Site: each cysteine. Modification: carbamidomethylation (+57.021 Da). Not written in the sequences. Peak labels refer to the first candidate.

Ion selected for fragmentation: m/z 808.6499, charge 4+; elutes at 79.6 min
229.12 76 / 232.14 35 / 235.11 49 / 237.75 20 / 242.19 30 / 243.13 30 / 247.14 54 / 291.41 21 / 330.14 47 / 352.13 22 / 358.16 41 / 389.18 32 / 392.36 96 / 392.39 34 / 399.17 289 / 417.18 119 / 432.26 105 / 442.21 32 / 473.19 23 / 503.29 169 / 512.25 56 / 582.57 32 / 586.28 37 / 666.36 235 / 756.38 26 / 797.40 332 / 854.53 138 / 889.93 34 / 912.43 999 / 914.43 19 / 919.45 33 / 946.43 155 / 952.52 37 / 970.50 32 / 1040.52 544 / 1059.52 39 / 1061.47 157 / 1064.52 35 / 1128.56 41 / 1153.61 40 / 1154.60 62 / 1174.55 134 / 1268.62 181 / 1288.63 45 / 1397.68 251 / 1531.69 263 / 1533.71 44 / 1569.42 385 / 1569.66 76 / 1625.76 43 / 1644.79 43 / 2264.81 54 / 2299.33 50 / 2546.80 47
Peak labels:
  232.14 y2 +GR
  432.26 y4 +SL
  503.29 y5 +A
  666.36 y6 +Y
  797.40 y7 +M
  912.43 y8 +D
  1040.52 y9 +K
  1153.61 y10 +L
  1268.62 y11 +D
  1397.68 y12 +E
  512.25 y9-NH3++
  330.14 b3-H2O
  417.18 b4-H2O
  235.11 int. FS
  242.19 int. LK
  243.13 int. IE
  358.16 int. DIE
  473.19 int. DIED
Top candidate: EAFSLIDQNRDGFIDIEDLKDMYASLGR
Est. probability: 90%
Alternative assignments: nothing close
Error: +4.7 ppm
Explained intensity: 55%
Bond coverage: 10 of 27
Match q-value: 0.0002
Order not shown by the fragments: E1-I16, S25-L26, G27-R28

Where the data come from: The sample was prepared from Schistosoma mansoni. The study maps the proteins of the esophagus and gut of adult Schistosoma mansoni to find vaccine candidates targeted by protective immunity. Dissected esophageal fragments and male heads were compared by shotgun proteomics with the posterior third of the male body, used as a reference proteome for relative quantification. Proteins were proteolysed with trypsin.